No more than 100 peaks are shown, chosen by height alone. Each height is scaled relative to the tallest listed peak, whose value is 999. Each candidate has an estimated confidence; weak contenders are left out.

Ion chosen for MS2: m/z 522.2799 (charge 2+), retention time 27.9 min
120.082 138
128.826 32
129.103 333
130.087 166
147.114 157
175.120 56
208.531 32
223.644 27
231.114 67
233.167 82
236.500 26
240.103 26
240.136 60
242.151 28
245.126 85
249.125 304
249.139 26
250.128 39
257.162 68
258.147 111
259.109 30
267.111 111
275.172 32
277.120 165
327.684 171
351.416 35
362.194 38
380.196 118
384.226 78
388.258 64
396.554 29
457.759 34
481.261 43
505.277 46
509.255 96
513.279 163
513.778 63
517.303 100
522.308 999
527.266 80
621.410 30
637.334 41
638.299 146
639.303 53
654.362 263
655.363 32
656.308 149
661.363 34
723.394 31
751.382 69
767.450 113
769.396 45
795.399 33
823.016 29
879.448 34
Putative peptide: EFIHEIQK
Assignment confidence: 0.99
Precursor error: +0.5 ppm
Intensity explained: 66%
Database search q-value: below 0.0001
Species: Trichoplusia ni
Precursor neutral mass: 1042.545 Da
Order taken from the database: none
Annotated peaks: 147.114 y1, 275.172 y2, 388.258 y3, 517.303 y4, 654.362 y5, 327.684 y5++, 767.450 y6, 384.226 y6++, 457.759 y7++, 277.120 b2, 527.266 b4, 656.308 b5, 769.396 b6, 129.103 y1-H2O, 130.087 y1-NH3, 257.162 y2-H2O, 258.147 y2-NH3, 637.334 y5-NH3, 259.109 b2-H2O, 509.255 b4-H2O, 638.299 b5-H2O, 751.382 b6-H2O, 879.448 b7-H2O, 249.125 a2, 513.279 precursor-H2O++, 242.151 int(IQ), 267.111 int(HE), 380.196 int(IHE), 120.082 Imm-F, 250.128 a2 M+1, 513.778 precursor-H2O++ M+1, 639.303 b5-H2O M+1, 655.363 y5 M+1

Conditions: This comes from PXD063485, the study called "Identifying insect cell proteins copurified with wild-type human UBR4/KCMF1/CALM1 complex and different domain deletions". The origin of the sample is Trichoplusia ni. Experimental condition: strain: High Five cells; material: purified recombinant human UBR4/KCMF1/CALM1 complex with copurified insect proteins; extract: HisTrap affinity and size-exclusion purification. The digesting enzyme was trypsin. Mass spectrometer Orbitrap Exploris 480, fragmentation HCD.